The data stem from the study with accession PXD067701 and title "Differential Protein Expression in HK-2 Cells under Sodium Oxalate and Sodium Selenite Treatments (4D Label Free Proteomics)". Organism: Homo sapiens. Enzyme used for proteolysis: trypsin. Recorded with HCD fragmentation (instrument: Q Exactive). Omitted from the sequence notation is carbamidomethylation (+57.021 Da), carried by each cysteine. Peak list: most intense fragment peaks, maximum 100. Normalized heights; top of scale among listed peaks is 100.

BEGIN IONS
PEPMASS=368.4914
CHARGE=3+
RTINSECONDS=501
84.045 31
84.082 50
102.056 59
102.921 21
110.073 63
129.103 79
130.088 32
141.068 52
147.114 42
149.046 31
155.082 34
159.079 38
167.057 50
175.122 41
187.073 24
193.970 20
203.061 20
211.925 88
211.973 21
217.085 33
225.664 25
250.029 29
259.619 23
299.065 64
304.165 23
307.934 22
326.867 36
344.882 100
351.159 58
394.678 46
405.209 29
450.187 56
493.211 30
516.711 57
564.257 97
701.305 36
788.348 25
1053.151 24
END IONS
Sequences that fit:
1. ADESHAGCEK (99%)
PTMs: only the fixed ones
Calculated mass: 1102.4349 Da
Matched intensity: 51%
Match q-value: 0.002
Organism: Bos taurus
Peptide ends: one end was not made by the enzyme
Fragment assignments:
ion	m/z
imm E-H2O	84.045
imm K-NH3	84.082
imm E	102.056
imm H	110.073
y1-H2O	129.103
y1-NH3	130.088
y1	147.114
a2	159.079
b2	187.073
y6 2+	351.159
y7 2+	394.678
y8-H2O 2+	450.187
y4	493.211
y9 2+	516.711
y5	564.257
y6	701.305
y7	788.348